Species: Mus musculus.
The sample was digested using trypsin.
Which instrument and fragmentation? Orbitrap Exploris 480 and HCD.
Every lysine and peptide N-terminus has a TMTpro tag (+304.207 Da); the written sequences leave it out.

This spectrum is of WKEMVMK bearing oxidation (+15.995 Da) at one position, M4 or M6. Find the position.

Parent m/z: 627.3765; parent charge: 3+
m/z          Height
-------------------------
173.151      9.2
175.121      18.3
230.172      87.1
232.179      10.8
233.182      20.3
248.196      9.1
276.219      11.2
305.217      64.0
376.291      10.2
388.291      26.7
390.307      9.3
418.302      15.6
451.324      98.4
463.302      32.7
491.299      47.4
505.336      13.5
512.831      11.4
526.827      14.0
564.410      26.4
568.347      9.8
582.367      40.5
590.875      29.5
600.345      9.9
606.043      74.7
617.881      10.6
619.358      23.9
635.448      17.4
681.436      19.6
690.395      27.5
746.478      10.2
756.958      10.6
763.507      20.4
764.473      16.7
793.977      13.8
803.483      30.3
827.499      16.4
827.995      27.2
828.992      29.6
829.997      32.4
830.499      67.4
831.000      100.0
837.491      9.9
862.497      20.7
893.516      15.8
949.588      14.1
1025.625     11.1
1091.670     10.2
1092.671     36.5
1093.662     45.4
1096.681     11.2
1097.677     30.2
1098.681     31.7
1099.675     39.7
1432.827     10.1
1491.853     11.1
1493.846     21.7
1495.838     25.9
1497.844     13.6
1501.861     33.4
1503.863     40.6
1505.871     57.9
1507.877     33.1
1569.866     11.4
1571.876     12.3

The fragment evidence, y(2) at 582.367, b(4) 2+ at 600.345 and y(3) at 681.436, agrees with M4 but not with M6. The residue carrying it is M4: WKEM(ox)VMK.

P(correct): 0.99
Fragment annotation:
tag ion	305.217
y(1)	451.324
a(1)	463.302
b(1)	491.299
b(3) 2+	526.827
y(2)	582.367
b(4) 2+	600.345
parent-CH4SO 3+	606.043
y(3)	681.436
y(4)-CH4SO	764.473
y(5)-CH4SO	893.516